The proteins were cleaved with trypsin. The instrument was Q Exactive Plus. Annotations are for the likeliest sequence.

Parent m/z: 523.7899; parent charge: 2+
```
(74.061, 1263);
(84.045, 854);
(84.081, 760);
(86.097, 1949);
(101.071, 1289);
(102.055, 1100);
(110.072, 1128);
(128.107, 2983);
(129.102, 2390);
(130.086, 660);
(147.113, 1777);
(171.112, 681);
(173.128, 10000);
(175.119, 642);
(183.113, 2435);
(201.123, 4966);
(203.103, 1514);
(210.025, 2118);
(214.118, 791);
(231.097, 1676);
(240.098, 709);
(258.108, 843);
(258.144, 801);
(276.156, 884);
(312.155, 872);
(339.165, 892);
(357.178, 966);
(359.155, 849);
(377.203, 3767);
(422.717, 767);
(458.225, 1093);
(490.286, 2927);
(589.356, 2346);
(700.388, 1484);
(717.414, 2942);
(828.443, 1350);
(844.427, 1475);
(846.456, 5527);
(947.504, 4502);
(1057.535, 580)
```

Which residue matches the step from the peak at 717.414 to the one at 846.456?
gap=129.042; residue=glutamate (E); residue mass=129.043

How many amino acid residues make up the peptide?
Number of residues: 9.

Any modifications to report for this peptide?
No reportable modification.

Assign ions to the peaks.
173.128  a2
846.456  y7
201.123  b2
947.504  y8
377.203  y3
717.414  y6
490.286  y4
183.113  b2-H2O
129.102  y1-H2O
589.356  y5
86.097  Imm-L/I
147.113  y1
231.097  internal TE
203.103  internal TE-CO
700.388  y6-NH3
828.443  y7-H2O
101.071  Imm-Q
74.061  Imm-T
102.055  Imm-E
458.225  b4
357.178  internal EQV
339.165  internal EQV-H2O
276.156  y2
312.155  b3-H2O
84.045  Imm-E-H2O
359.155  internal TEQ
258.108  internal EQ
258.144  y2-H2O
84.081  Imm-K-NH3
240.098  internal EQ-H2O
130.086  y1-NH3

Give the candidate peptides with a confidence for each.
VTEQVLTEK
Assignment confidence: 99%

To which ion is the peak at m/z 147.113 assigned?
The annotation at m/z 147.113 is y1, which stands for the last residue (K), charge 1+.

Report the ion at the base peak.
The signal at m/z 173.128 corresponds to a2, namely the first 2 residues (VT), charge 1+, minus CO.